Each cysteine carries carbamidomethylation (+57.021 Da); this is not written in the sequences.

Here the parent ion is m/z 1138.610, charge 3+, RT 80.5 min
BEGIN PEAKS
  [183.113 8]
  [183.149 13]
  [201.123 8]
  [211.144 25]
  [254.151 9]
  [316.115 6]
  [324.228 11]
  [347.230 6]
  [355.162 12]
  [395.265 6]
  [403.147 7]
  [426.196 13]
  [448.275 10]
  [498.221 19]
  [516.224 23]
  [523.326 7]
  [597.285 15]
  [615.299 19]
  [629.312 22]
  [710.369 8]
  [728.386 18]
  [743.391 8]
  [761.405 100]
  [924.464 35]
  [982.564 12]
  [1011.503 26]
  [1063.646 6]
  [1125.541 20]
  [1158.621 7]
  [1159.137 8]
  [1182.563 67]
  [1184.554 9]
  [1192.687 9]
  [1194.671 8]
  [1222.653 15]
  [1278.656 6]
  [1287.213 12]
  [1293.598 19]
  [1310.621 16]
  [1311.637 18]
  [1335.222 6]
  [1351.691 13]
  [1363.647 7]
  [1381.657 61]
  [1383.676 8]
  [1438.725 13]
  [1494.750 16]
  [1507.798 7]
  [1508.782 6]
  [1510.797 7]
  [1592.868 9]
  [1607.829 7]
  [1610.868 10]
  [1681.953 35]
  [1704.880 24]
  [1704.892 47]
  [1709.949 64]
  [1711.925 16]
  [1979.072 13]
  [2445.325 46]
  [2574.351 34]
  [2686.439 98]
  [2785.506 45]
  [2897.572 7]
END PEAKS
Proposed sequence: LSAEDLVLEGAGLRVSVPLIAQGNSYPSETTVK, 99%
Mods: none
Chemical formula: C150H249N39O51
Calculated mass: 3412.8090 Da
Share of listed intensity explained: 73%
Bond coverage: 19 of 32
From protein: Laminin subunit gamma-1 (LAMC1, P11047)
Protein positions: 590-622
Organism: Homo sapiens
Order not fixed by the main ion series: L1-S2, A3-D5, L8-E9, G10-A11, G12-S16, P27-E29, T31-K33
Matched peaks:
b2-H2O+	183.113
internal PL-CO	183.149
b2+	201.123
internal PL	211.144
b3-H2O+	254.151
internal AED	316.115
internal PLI	324.228
y3+	347.230
internal PLIA	395.265
internal SAED	403.147
y4+	448.275
b5-H2O+	498.221
b5+	516.224
internal PLIAQ	523.326
internal PSETTV	615.299
b6+	629.312
b7-H2O+	710.369
b7+	728.386
y7-H2O+	743.391
y7+	761.405
y8+	924.464
y9+	1011.503
y10+	1125.541
y22++	1158.621
y11+	1182.563
y24++	1222.653
y25-NH3++	1278.656
y12-NH3+	1293.598
y12+	1310.621
y26-NH3++	1335.222
y13-H2O+	1363.647
y13+	1381.657
y14+	1494.750
b16-H2O+	1592.868
y15+	1607.829
b16+	1610.868
a17+	1681.953
y16+	1704.880
b17+	1709.949
y26+	2686.439
y27+	2785.506

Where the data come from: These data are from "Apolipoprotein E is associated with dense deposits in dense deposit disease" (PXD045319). Source species: Homo sapiens. Sample details: material: laser-microdissected glomeruli (FFPE kidney biopsy); clinical group: C3 glomerulonephritis. The protease here was trypsin.